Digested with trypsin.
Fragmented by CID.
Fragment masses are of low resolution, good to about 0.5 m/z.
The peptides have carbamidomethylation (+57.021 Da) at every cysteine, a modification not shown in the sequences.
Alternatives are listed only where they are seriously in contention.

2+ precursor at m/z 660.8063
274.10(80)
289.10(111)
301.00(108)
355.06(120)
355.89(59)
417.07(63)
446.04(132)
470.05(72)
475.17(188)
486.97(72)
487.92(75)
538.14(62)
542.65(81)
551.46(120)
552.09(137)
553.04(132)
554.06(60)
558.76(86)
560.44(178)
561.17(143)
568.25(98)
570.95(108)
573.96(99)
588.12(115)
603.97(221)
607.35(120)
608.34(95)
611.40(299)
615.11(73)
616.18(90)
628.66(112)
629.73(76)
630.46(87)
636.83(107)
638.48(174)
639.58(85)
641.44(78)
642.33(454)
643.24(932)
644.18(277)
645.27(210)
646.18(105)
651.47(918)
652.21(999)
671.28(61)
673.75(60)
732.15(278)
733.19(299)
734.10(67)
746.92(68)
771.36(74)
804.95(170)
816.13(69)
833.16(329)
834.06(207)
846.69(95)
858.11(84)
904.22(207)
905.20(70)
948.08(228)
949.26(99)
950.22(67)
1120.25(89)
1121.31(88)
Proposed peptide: ADSVNTEESVNR (0.99)
Calculated mass: 1319.5953 Da
Precursor error: +2.1 ppm
Cleavages seen: 6 of 11
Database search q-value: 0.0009
Annotation: [(289.10, "y2"), (470.05, "b5-NH3"), (475.17, "y4"), (486.97, "b5"), (570.95, "b6-NH3"), (588.12, "b6"), (603.97, "y5"), (651.47, "precursor-H2O^2+"), (733.19, "y6"), (734.10, "y6 M+1"), (816.13, "y7-H2O"), (948.08, "y8"), (949.26, "y8 M+1")]